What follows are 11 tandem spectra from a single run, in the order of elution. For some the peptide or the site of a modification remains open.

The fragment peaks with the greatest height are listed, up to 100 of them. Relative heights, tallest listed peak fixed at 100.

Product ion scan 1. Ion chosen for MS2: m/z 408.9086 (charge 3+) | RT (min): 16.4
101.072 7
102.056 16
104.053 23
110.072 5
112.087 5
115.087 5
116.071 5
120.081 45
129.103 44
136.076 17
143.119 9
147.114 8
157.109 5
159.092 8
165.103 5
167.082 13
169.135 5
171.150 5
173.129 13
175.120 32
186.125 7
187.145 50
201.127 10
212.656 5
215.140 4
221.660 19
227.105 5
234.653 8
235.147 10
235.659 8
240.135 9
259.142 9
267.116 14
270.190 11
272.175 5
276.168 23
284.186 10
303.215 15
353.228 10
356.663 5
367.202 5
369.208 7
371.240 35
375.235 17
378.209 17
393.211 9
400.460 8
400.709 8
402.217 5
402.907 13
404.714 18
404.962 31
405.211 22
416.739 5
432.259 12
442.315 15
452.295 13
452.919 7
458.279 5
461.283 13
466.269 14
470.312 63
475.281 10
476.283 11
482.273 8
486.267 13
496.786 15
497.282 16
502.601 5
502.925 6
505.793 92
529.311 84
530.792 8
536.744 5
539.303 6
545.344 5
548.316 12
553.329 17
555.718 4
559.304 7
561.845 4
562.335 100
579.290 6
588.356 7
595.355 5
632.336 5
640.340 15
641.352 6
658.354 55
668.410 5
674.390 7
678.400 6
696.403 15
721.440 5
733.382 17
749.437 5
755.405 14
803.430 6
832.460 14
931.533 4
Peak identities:
- y1 +R, 175.120
- y2 +T, 276.168
- y3 +V, 375.235
- y4 +T[-18.0106], 458.279
- y5 +A, 529.311
- y6 +E, 658.354
- y7 +P, 755.405
- y7^2, 378.209
- y9^2 +RV, 505.793
- y10^2 +L, 562.335
- b2 +TL, 215.140
- b3 +R, 371.240
- b3^2, 186.125
- b4 +V, 470.312
- b4^2, 235.659
- b5^2 +P, 284.186
- b6 +E, 696.403
- b9^2 +AT[-18.0106]V, 475.281
- y1-H2O, 157.109
- y2-NH3, 259.142
- y6-H2O, 640.340
- y9-H2O^2, 496.786
- y9-NH3^2, 497.282
- y10-H2O^2, 553.329
- b3-H2O, 353.228
- b6-H2O, 678.400
- b7-H2O, 749.437
- b8-H2O^2, 416.739
- b9-H2O, 931.533
- b9-H2O^2, 466.269
- a2, 187.145
- a4, 442.315
- a6, 668.410
- p-H2O^3, 402.907
- int PE, 227.105
- int RVPE, 482.273
- immonium E, 102.056
- immonium R-NH3, 112.087
Rank 1: TLRVPEAT[-18.0106]VTR
Confidence in the match: moderate, 70%

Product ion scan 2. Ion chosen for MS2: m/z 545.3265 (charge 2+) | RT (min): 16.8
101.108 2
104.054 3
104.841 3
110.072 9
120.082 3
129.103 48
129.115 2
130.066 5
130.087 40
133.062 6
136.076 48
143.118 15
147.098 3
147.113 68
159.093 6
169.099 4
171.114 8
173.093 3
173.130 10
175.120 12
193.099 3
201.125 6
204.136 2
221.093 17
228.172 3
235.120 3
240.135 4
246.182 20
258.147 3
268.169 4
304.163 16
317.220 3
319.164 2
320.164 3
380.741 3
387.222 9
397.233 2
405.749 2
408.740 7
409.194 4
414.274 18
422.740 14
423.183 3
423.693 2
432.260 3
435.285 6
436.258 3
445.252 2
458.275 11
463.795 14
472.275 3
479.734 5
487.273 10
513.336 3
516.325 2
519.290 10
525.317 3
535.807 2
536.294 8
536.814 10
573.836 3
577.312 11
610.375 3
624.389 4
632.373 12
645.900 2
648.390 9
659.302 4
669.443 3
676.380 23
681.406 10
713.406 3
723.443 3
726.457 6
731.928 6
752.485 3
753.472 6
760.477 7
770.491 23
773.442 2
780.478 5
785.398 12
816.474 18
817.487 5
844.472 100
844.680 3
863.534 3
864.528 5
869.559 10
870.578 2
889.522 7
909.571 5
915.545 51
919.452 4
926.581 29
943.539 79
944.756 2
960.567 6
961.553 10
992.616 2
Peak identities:
- y1 +K, 147.113
- y2 +V, 246.182
- y3 +A, 317.220
- y4 +P, 414.274
- y5 +V, 513.336
- y6 +R, 669.443
- y7 +T, 770.491
- y8 +V, 869.559
- y8^2, 435.285
- y9 +G, 926.581
- y9^2, 463.795
- b2 +YG, 221.093
- b3 +V, 320.164
- b5 +TR, 577.312
- b6 +V, 676.380
- b7 +P, 773.442
- b7^2, 387.222
- b8 +A, 844.472
- b8^2, 422.740
- b9 +V, 943.539
- b9^2, 472.275
- y1-H2O, 129.103
- y1-NH3, 130.087
- y2-H2O, 228.172
- y7-H2O, 752.485
- y7-NH3, 753.472
- a2, 193.099
- a6, 648.390
- a8, 816.474
- a9, 915.545
- p-NH3^2, 536.814
- int AV-CO, 143.118
- int PA, 169.099
- int AV, 171.114
- int VT-CO, 173.130
- int VT, 201.125
- int GVT-H2O, 240.135
- int GVT, 258.147
- int VPA, 268.169
- immonium K, 101.108
- immonium R, 129.115
- immonium Y, 136.076
Rank 1: YGVTRVPAVK
Confidence in the match: very strong, 99%
Modifications: none; Stretches of unproven order: none

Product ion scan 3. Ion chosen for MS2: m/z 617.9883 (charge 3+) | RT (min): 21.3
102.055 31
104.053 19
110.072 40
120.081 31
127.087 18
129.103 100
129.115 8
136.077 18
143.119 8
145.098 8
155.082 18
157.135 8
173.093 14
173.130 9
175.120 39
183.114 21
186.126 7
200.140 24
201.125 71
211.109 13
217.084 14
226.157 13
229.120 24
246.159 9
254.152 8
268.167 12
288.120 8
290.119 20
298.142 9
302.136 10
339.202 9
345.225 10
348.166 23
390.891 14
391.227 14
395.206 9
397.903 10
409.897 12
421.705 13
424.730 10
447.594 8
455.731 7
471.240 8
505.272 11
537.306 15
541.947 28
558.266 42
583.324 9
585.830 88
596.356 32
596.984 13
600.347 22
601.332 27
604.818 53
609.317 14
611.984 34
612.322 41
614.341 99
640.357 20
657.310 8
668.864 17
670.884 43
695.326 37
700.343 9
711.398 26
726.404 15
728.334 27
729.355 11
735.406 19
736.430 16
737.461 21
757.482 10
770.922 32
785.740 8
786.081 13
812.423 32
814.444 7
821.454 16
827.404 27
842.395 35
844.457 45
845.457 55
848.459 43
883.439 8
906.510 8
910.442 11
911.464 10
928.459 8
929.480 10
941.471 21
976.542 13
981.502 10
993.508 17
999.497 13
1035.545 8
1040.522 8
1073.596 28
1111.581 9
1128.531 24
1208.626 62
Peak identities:
- y1 +R, 175.120
- y3 +GY, 395.206
- y4 +Y, 558.266
- y5 +H, 695.326
- y5^2, 348.166
- y6 +F, 842.395
- y6^2, 421.705
- y7 +V, 941.471
- y7^2, 471.240
- y8 +V, 1040.522
- y9 +A, 1111.581
- y10 +P, 1208.626
- y10^2, 604.818
- y11^2 +K, 668.864
- b3 +E[+14.0157]AS, 302.136
- b8, 812.423
- b10-NH3, 993.508
- p-H2O^3, 611.984
- int PAV, 268.167
- immonium H, 110.072
- immonium F, 120.081
- immonium R, 129.115
- immonium Y, 136.077
- p-H2O^3+i, 612.322
Rank 1: E[+14.0157]ASE[+14.0157]AKPAVVFHYGYR
Confidence in the match: weak, 50%
Alternative assignments: E[+14.0157]ASEAK[+14.0157]PAVVFHYGYR [very weak, 25%]; EASE[+14.0157]AK[+14.0157]PAVVFHYGYR [very weak, 15%]

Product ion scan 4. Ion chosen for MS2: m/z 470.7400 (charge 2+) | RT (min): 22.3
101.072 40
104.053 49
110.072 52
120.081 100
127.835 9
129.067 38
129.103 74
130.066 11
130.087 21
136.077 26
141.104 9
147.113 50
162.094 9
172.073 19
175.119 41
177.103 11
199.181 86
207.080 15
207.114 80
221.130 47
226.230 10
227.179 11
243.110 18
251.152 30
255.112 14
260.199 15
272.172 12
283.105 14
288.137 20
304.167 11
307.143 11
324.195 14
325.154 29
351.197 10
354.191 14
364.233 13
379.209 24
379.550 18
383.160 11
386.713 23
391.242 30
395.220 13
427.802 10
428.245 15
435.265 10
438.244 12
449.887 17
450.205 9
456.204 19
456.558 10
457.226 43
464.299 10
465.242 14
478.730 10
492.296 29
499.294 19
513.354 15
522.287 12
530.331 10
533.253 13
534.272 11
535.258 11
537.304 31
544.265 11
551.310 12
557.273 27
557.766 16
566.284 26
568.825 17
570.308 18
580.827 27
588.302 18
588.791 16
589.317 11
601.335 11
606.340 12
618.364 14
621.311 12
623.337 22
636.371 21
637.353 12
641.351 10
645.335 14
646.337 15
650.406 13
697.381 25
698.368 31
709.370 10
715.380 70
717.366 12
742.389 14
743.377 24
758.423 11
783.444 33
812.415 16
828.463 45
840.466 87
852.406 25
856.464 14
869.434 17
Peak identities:
- y2 +MG, 207.080
- y4 +HL, 457.226
- y5 +L, 570.308
- y6 +A, 641.351
- y7 +G, 698.368
- y8 +N, 812.415
- y9 +G, 869.434
- b2 +AG, 129.067
- b3 +N, 243.110
- b7, 621.311
- y9-NH3, 852.406
- b4-NH3, 283.105
- b8-NH3, 717.366
- a2, 101.072
- immonium M, 104.053
- immonium H, 110.072
Rank 1: AGNGALHLMG
Confidence in the match: very strong, 98%
Modifications: none; Stretches of unproven order: M9-G10

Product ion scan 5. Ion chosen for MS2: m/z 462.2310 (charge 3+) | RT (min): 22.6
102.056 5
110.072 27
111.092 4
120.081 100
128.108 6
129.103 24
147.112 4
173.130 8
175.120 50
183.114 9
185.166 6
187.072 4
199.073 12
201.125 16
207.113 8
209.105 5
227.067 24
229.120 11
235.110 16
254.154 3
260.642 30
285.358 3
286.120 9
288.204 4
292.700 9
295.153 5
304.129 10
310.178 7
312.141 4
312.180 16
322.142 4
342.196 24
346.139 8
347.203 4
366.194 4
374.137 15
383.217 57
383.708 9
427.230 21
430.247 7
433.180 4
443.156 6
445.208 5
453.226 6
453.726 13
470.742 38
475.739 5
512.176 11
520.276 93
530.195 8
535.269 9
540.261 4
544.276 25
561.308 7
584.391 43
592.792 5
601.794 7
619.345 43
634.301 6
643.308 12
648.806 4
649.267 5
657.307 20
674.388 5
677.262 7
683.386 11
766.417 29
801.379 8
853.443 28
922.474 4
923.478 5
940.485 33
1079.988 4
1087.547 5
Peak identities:
- y1 +R, 175.120
- y2 +H, 312.180
- y3 +A, 383.217
- y4 +H, 520.276
- y4^2, 260.642
- y5 +V, 619.345
- y5^2, 310.178
- y6 +F, 766.417
- y6^2, 383.708
- y7 +S, 853.443
- y7^2, 427.230
- y8 +S, 940.485
- y8^2, 470.742
- y9 +F, 1087.547
- y9^2, 544.276
- y10^2 +D[-18.0106], 592.792
- y11^2 +T, 643.308
- b2 +VT, 201.125
- b4 +D[-18.0106]F, 445.208
- y2-NH3, 295.153
- y3-NH3, 366.194
- y8-H2O, 922.474
- y9-H2O^2, 535.269
- y11-H2O^2, 634.301
- b2-H2O, 183.114
- a2, 173.130
- int TD[-18.0106], 199.073
- int FS-CO, 207.113
- int HA, 209.105
- int FS, 235.110
- int FSS-H2O, 304.129
- int FSS, 322.142
- int TD[-18.0106]F, 346.139
- immonium H, 110.072
- immonium F, 120.081
Rank 1: VTD[-18.0106]FSSFVHAHR
Confidence in the match: moderate, 70%
Alternative assignments: VT[-18.0106]DFSSFVHAHR [very weak, 20%]

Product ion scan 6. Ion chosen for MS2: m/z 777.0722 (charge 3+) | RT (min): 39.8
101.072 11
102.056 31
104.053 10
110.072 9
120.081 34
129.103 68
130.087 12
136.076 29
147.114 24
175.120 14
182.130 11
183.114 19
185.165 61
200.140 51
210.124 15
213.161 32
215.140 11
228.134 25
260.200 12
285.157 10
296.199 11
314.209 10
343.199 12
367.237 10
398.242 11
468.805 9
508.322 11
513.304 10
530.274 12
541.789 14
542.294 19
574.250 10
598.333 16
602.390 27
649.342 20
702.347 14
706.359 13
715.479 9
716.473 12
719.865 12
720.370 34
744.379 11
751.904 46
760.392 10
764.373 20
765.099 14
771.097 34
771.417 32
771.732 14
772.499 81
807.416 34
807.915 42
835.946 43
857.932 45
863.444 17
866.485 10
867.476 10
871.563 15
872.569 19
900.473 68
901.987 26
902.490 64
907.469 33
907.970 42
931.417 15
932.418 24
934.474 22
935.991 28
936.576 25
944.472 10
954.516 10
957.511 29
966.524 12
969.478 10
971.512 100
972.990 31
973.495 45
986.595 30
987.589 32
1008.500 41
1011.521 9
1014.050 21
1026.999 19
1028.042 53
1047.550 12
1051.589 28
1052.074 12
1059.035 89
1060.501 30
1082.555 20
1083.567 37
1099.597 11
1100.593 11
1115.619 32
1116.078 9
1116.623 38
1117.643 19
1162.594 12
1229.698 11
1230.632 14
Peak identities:
- y1 +R, 175.120
- y5, 649.342
- y6 +D, 764.373
- y7 +V, 863.444
- y8 +A, 934.474
- y9 +L, 1047.550
- y14^2, 807.416
- y15^2 +T, 857.932
- y16^2 +V, 907.469
- y17^2 +M, 972.990
- y18^2 +A, 1008.500
- y19^2 +T, 1059.035
- y19^3, 706.359
- b2 +VL, 213.161
- b3 +T, 314.209
- b3-H2O, 296.199
- b4-H2O, 367.237
- a2, 185.165
- immonium Q, 101.072
- immonium M, 104.053
- immonium F, 120.081
- y14^2+i, 807.915
- y16^2+i, 907.970
- y17^2+i, 973.495
Rank 1: VLTAMVTPFGKDLAVDFQQAR + a sodium ion in place of a proton (+21.982 Da) (site open)
Confidence in the match: strong, 90%

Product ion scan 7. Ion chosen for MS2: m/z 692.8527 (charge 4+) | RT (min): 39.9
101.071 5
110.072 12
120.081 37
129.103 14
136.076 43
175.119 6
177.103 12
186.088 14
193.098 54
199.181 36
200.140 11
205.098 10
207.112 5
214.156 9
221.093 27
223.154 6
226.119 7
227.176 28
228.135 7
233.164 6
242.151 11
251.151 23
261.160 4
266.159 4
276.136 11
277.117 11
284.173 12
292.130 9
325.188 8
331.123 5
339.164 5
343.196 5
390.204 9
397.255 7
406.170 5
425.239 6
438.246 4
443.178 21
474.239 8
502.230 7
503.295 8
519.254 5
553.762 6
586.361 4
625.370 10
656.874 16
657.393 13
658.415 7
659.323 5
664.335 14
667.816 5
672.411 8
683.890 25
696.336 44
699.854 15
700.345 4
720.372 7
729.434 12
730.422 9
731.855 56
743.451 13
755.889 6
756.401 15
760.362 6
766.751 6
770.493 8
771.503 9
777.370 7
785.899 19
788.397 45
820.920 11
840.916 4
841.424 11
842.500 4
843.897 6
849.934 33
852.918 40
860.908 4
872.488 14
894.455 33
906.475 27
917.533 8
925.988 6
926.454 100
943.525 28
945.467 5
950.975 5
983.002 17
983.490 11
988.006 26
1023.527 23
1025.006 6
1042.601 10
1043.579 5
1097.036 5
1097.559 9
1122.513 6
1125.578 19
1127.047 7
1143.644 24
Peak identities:
- y2 +HK, 284.173
- y3 +L, 397.255
- y5 +EV, 625.370
- y12^2, 720.372
- y13^2 +M, 785.899
- y14^2 +Q, 849.934
- y15^2 +L, 906.475
- y16^2 +Y, 988.006
- y17^2 +A, 1023.527
- y18^2 +F, 1097.036
- y19^2 +G, 1125.578
- y20^3 +L, 788.397
- b2 +GY, 221.093
- b3 +A, 292.130
- b4 +N, 406.170
- b5 +L, 519.254
- y1-H2O, 129.103
- y14-H2O^2, 840.916
- y14-NH3^2, 841.424
- b5-NH3, 502.230
- b8-NH3, 777.370
- a2, 193.098
- int GFA, 276.136
- immonium Q, 101.071
- immonium H, 110.072
- immonium F, 120.081
- immonium Y, 136.076
Rank 1: GYANLGFAYLQMEK[+27.9949]TDEAIEVLHK
Confidence in the match: weak, 55%
Alternative assignments: GYANLGFAYLQMEKT[+27.9949]DEAIEVLHK [very weak, 30%]

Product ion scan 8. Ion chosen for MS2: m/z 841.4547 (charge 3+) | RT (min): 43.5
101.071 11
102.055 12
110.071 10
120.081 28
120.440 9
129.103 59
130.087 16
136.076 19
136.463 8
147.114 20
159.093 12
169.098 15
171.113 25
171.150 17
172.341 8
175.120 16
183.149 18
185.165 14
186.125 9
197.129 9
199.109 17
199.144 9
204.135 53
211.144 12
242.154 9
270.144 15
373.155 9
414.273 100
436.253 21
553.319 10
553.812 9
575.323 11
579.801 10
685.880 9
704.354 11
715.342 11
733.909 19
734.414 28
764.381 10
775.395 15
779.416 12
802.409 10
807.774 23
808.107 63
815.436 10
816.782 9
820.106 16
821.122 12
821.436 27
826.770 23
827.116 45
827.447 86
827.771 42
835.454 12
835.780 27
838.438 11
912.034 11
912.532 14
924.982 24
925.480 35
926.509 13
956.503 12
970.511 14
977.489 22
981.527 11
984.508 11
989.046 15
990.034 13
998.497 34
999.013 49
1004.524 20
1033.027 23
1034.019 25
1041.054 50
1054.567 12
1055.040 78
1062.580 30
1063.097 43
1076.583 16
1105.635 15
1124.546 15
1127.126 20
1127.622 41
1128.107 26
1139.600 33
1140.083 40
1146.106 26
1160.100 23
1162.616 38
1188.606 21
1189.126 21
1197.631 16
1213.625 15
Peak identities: none
Rank 1: unknown

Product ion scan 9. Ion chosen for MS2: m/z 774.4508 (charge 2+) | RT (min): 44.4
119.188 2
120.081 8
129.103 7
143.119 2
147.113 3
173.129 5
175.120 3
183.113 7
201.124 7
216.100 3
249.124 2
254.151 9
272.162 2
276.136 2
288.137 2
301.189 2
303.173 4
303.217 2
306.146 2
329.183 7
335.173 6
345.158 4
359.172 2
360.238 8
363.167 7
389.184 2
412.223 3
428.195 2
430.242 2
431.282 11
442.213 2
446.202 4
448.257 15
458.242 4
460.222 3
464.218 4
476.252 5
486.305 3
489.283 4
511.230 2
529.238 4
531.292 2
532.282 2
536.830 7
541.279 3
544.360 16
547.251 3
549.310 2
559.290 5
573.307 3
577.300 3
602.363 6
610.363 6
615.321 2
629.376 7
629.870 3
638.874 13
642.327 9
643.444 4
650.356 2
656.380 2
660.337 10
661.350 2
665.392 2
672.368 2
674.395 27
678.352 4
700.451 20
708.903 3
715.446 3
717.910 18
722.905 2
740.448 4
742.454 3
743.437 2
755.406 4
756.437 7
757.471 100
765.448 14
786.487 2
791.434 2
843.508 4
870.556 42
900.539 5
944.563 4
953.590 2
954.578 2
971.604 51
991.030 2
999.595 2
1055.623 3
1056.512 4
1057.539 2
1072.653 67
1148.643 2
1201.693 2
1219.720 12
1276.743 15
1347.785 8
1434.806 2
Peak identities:
- y1 +K, 147.113
- y2 +R, 303.217
- y3 +G, 360.238
- y5 +LA, 544.360
- y7 +GV, 700.451
- y8 +G, 757.471
- y9 +I, 870.556
- y10 +T, 971.604
- y10^2, 486.305
- y11 +T, 1072.653
- y11^2, 536.830
- y12 +F, 1219.720
- y12^2, 610.363
- y13 +G, 1276.743
- y13^2, 638.874
- y14 +A, 1347.785
- y14^2, 674.395
- y15 +S, 1434.806
- y15^2, 717.910
- b2 +LS, 201.124
- b3 +A, 272.162
- b4 +G, 329.183
- b5 +F, 476.252
- b6 +T, 577.300
- b7 +T, 678.352
- b8 +I, 791.434
- y1-H2O, 129.103
- y8-NH3, 740.448
- y10-H2O, 953.590
- y10-NH3, 954.578
- y11-NH3, 1055.623
- y13-H2O^2, 629.870
- y14-H2O^2, 665.392
- y15-H2O^2, 708.903
- b2-H2O, 183.113
- b3-H2O, 254.151
- b5-H2O, 458.242
- b6-H2O, 559.290
- b7-H2O, 660.337
- a2, 173.129
- a4, 301.189
- a5, 448.257
- a6, 549.310
- a7, 650.356
- p-H2O^2, 765.448
- int SAG, 216.100
- int FT, 249.124
- int AGF, 276.136
- int GFT-H2O, 288.137
- int GFT, 306.146
- int SAGF, 363.167
- immonium F, 120.081
Rank 1: LSAGFTTIGGVLAGRK
Confidence in the match: very strong, 99%
Modifications: none; Stretches of unproven order: G10-V11, L12-A13

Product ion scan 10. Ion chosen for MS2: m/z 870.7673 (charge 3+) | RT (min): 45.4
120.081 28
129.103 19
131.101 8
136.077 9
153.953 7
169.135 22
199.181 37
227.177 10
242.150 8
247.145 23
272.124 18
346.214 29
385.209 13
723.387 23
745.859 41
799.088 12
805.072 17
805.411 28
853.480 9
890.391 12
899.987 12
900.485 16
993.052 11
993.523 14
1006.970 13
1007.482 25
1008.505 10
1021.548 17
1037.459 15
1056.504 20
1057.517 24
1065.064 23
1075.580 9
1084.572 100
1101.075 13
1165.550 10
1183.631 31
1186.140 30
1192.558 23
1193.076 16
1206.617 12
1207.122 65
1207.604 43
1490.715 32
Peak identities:
- y8, 890.391
- y9 +F, 1037.459
- y10 +K, 1165.550
- y13 +PDI, 1490.715
- y13^2, 745.859
- y17^2, 1006.970
- y18^2 +V, 1056.504
- b2 +LL, 227.177
- a2, 199.181
- int DGV, 272.124
- int LDGV, 385.209
- immonium F, 120.081
- immonium Y, 136.077
Rank 1: LLDGVVDIYMPDIKFGDDEIGER with an M+1 precursor
Confidence in the match: strong, 90%
Modifications: none; Stretches of unproven order: D3-V5, D7-M10, P11-I13, G16-R23

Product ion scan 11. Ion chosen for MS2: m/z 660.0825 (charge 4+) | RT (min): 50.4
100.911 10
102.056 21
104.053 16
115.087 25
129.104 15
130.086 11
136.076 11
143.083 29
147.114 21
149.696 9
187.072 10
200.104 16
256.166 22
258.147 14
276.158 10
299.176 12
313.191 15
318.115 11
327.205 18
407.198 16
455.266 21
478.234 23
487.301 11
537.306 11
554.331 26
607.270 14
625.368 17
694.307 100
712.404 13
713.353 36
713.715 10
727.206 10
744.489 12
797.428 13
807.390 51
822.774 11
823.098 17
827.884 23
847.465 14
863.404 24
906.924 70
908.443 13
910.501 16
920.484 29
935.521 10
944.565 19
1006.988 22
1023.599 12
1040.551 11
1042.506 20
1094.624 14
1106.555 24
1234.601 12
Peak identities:
- y1 +K, 147.114
- y2 +E, 276.158
- y3 +M, 407.198
- y4 +A, 478.234
- y5 +E, 607.270
- y6 +S, 694.307
- y7 +I, 807.390
- y8 +L, 920.484
- y10 +GE, 1106.555
- y15^2, 827.884
- y16^2 +A, 863.404
- y17^2 +S, 906.924
- y19^2 +SI, 1006.988
- y20^2 +A, 1042.506
- b2 +AA, 143.083
- b3 +I, 256.166
- b4 +A, 327.205
- b5 +Q, 455.266
- b6 +V, 554.331
- b7 +A, 625.368
- b8 +S, 712.404
- b13, 1234.601
- y1-H2O, 129.104
- y1-NH3, 130.086
- y2-H2O, 258.147
- b6-NH3, 537.306
- a2, 115.087
- int GE, 187.072
- int AQ, 200.104
- int IAQ, 313.191
- immonium E, 102.056
- immonium M, 104.053
Rank 1: AAIAQVASISANDPSIGELISEAMEK + a sodium ion in place of a proton (+21.982 Da) (site open)
Confidence in the match: strong, 90%

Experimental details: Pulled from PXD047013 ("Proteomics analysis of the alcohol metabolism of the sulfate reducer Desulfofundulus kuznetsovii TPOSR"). organism=Desulfofundulus sp. TPOSR. Enzyme used for proteolysis: trypsin. MS/MS on Orbitrap Exploris 480, fragmentation by HCD.